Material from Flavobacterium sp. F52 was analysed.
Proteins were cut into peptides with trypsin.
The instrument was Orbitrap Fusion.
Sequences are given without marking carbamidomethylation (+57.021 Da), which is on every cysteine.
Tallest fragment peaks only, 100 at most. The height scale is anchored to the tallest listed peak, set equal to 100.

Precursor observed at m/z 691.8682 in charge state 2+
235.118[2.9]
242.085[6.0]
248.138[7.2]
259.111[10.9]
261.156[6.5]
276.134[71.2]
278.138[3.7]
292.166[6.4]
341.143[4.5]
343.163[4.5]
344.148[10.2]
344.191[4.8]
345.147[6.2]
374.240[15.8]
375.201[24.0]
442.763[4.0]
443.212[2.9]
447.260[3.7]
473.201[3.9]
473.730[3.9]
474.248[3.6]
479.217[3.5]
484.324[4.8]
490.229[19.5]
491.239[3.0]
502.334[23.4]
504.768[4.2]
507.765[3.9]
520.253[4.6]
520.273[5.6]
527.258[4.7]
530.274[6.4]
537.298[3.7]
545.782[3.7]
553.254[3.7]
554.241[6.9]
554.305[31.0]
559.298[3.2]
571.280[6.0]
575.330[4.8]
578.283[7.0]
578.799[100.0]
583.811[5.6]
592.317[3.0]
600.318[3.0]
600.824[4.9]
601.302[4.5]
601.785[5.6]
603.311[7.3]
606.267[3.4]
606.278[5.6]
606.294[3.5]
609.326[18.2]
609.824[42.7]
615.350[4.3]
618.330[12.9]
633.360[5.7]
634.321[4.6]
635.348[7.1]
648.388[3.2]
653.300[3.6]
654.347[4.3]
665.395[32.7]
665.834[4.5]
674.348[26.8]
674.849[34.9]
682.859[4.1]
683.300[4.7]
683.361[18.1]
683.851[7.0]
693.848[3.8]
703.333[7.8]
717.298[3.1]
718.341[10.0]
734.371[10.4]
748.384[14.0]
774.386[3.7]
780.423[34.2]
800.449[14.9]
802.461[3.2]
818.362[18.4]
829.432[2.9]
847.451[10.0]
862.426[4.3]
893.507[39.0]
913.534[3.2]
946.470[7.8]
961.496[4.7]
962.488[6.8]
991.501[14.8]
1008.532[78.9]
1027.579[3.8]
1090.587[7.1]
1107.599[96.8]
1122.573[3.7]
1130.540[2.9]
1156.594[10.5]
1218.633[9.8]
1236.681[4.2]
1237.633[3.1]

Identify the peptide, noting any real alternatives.
FQVDLDYKINK
Estimated confidence: 0.99

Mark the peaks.
248.138 a2, 259.111 b2-NH3, 261.156 y2, 276.134 b2, 292.166 internal YK, 343.163 internal QVD, 374.240 y3, 375.201 b3, 443.212 internal VDLD, 447.260 y7^2, 473.201 b4-NH3, 484.324 y4-H2O, 490.229 b4, 502.334 y4, 504.768 y8^2, 520.273 internal LDYK, 554.305 y9^2, 603.311 b5, 609.326 y10-H2O^2, 609.824 y10-NH3^2, 618.330 y10^2, 665.395 y5, 682.859 prec-H2O^2, 683.361 prec-NH3^2, 718.341 b6, 780.423 y6, 893.507 y7, 1008.532 y8, 1090.587 y9-NH3, 1107.599 y9, 1122.573 b9

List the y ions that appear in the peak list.
y2, y3, y4, y5, y6, y7, y8, y9 and y10.

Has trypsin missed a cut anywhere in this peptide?
1 missed: after K8.